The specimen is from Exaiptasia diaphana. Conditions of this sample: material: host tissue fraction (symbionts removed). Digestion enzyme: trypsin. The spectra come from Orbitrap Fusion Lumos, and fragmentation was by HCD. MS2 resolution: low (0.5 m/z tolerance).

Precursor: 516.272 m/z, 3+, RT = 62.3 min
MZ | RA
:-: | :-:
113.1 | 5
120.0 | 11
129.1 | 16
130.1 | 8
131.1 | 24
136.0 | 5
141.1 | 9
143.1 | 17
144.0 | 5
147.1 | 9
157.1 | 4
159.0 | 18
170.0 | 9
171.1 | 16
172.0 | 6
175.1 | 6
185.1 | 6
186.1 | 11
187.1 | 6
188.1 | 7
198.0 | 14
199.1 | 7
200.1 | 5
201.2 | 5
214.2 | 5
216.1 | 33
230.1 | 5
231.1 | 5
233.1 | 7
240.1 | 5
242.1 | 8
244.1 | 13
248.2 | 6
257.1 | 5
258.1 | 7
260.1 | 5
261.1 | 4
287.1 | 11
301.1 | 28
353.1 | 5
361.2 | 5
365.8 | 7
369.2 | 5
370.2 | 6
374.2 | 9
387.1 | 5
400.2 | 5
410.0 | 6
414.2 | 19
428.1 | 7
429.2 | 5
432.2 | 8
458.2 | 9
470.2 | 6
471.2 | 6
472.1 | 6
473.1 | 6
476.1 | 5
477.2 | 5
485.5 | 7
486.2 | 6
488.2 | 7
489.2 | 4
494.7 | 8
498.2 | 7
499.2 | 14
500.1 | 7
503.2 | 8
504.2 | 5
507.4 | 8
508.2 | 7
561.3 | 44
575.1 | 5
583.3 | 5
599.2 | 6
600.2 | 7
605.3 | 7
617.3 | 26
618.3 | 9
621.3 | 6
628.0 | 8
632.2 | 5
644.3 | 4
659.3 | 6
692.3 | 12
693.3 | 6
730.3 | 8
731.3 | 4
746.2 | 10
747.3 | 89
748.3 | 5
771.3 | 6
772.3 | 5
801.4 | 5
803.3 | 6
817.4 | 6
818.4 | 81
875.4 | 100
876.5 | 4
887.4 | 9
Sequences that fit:
1. (cam)-LSETEEALNAALTK | 0.80
2. LSE(cam)TEEALNAALTK | 0.10
Same sequence; the site is what is uncertain.
Precursor neutral mass: 1545.794 Da
Ion assignments, assuming the first: {"y1-H2O": 129.1, "a1": 143.1, "y1": 147.1, "b1": 171.1, "y2": 248.2, "b2": 258.1, "y3": 361.2, "b3": 387.1, "y4-H2O": 414.2, "y4": 432.2, "b4": 488.2, "y5": 503.2, "y6 or b5": 617.3, "y7": 730.3, "y7 iso1": 731.3, "b6": 746.2, "y8": 801.4, "b7": 817.4}